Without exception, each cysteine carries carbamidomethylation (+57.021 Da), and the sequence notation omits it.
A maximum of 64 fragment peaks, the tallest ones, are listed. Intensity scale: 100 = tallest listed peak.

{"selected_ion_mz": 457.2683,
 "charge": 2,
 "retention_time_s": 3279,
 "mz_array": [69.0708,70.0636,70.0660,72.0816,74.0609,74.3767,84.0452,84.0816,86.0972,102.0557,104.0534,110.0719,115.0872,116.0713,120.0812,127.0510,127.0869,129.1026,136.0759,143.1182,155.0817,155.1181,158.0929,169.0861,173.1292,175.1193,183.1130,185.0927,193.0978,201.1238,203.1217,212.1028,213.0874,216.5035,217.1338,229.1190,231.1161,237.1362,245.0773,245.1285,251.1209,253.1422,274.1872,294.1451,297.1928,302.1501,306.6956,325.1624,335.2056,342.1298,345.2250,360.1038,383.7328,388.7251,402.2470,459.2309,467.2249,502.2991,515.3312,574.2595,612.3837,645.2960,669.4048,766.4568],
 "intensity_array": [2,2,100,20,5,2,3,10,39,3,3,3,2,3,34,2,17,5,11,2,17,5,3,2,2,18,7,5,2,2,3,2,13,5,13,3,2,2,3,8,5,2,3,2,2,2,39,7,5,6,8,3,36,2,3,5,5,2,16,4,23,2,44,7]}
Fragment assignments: 70.0660 imm. P, 72.0816 imm. V, 86.0972 imm. L/I, 120.0812 imm. F, 127.0869 PG-CO internal, 155.0817 PG internal, 158.0929 y1-NH3, 175.1193 y1, 212.1028 GPG internal, 217.1338 a2, 245.1285 b2, 274.1872 y2, 302.1501 b3, 306.6956 y6²⁺, 335.2056 y7²⁺, 345.2250 y3, 383.7328 y8²⁺, 515.3312 y5, 612.3837 y6, 669.4048 y7, 766.4568 y8
Match: FPGPGLAVR
Chance of being right: 99%
Formula: C43H68N12O10 | Mass error: +4.3 ppm | Intensity explained: 73% | Backbone bonds with an ion: 7 of 8 | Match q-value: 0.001 | Taxon: Methanococcus maripaludis | Precursor neutral mass: 912.522 Da | Termini: one end was not made by the enzyme | Order taken from the database: G5-L6

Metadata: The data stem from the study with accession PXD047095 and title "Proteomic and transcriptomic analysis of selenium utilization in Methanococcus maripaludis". Species of origin: Methanococcus maripaludis. Recorded for this sample: strain: JJ (DSM 2067); genome: CP026606; material: cells; medium: McSe medium. Digested with trypsin. The fragmentation method was HCD, and the measurements were made on Q Exactive.